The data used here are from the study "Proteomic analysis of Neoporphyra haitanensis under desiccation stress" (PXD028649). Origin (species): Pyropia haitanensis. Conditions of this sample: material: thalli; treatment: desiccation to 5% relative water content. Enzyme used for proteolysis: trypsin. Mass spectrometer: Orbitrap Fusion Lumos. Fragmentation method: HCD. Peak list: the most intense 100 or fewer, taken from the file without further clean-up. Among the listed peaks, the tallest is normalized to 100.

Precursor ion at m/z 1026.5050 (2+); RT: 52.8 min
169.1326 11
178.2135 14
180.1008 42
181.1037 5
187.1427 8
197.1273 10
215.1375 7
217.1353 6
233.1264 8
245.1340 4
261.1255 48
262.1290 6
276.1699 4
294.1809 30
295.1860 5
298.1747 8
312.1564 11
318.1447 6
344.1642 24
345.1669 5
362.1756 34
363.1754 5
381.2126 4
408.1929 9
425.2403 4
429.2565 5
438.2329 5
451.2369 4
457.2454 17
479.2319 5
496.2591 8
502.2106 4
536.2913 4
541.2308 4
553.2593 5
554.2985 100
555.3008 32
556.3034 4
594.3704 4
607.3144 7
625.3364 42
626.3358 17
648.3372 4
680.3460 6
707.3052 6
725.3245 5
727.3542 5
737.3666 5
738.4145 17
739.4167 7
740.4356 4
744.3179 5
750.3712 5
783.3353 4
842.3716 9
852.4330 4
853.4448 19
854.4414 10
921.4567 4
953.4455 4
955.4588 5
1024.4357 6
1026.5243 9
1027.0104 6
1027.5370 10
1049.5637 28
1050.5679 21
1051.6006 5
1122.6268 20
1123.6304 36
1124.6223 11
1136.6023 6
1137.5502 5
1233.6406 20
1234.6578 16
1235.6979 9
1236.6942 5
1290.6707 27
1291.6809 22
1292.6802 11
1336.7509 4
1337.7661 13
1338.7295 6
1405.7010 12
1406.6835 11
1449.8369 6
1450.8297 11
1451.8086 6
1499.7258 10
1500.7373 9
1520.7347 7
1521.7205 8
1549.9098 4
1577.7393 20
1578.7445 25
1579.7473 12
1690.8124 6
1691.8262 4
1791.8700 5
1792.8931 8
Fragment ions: y2 at 294.1809; y3 at 457.2454; y4 at 554.2985; y5 at 625.3364; y6 at 738.4145; y7 at 853.4448; y9 at 1049.5637; y10 at 1136.6023; y11 at 1233.6406; y12 at 1290.6707; y13 at 1405.7010; y14 at 1520.7347; y15 at 1577.7393; y16 at 1690.8124; y17 at 1791.8700; b2 at 261.1255; b3 at 362.1756; y2-H2O at 276.1699; b2-CH4SO at 197.1273; b3-CH4SO at 298.1747; b3-H2O at 344.1642; b7-H2O at 744.3179; int. TL-CO at 187.1427; int. TL at 215.1375; int. PVD at 312.1564; int. PSPV at 381.2126; int. PYF at 408.1929; int. PVDI at 425.2403; int. APYF at 479.2319; b2 isotope at 262.1290; y2 isotope at 295.1860; b3-H2O isotope at 345.1669; b3 isotope at 363.1754; y4 isotope at 555.3008; y4 2nd isotope at 556.3034; y5 isotope at 626.3358; y6 isotope at 739.4167; y7 isotope at 854.4414; y9 isotope at 1050.5679; y12 isotope at 1291.6809; y12 2nd isotope at 1292.6802; y15 isotope at 1578.7445; y15 2nd isotope at 1579.7473; y16 isotope at 1691.8262
Call: LM[Oxidation]TLGDDGPSPVDIAPYFK
Probability correct: 99%
Alternatives: nothing close
Modified residues: oxidation on M2 | Elemental formula: C93H142N20O30S | Precursor error: +1.6 ppm | Share of listed intensity explained: 62% | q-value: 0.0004 | Protein match: PrxR (A0A0A7U1B7) | Location: 16-34 | Observed mass: 2050.995 Da | Residues the ladder does not order: L1-M2, P11-V12, F18-K19